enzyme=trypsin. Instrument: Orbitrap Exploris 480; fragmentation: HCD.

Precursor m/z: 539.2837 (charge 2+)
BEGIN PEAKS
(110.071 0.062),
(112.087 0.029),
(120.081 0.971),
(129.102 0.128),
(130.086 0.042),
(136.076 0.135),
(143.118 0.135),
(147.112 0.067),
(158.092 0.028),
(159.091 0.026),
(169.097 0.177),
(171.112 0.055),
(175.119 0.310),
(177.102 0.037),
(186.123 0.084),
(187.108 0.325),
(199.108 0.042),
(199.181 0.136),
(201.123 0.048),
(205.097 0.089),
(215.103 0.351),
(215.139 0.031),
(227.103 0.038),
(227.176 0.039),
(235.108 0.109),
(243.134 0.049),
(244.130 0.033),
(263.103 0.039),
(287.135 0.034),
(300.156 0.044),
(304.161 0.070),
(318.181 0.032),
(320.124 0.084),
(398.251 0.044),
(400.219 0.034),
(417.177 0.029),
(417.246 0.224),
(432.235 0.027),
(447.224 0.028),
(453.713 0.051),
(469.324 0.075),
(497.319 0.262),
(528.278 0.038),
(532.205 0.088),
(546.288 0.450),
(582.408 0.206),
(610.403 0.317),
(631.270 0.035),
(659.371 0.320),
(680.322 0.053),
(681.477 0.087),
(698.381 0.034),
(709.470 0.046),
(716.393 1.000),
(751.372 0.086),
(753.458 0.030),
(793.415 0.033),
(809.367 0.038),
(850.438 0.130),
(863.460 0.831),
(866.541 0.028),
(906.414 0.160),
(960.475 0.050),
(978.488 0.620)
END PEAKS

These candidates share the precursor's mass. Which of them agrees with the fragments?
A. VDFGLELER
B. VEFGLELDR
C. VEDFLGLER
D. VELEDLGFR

It's A: VDFGLELER.

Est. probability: 99%
Interpreted peaks:
- 175.119: y1
- 304.161: y2
- 417.246: y3
- 546.288: y4
- 659.371: y5
- 716.393: y6
- 863.460: y7
- 432.235: y7++
- 978.488: y8
- 215.103: b2
- 158.092: y1-NH3
- 287.135: y2-NH3
- 400.219: y3-NH3
- 528.278: y4-H2O
- 698.381: y6-H2O
- 960.475: y8-H2O
- 187.108: a2
- 143.118: internal-GL-CO
- 171.112: internal-GL
- 177.102: internal-FG-CO
- 205.097: internal-FG
- 215.139: internal-LE-CO
- 235.108: internal-DF-CO
- 243.134: internal-LE
- 263.103: internal-DF
- 300.156: internal-GLE
- 318.181: internal-FGL
- 320.124: internal-DFG
- 447.224: internal-FGLE
- 112.087: Imm-R-NH3
- 120.081: Imm-F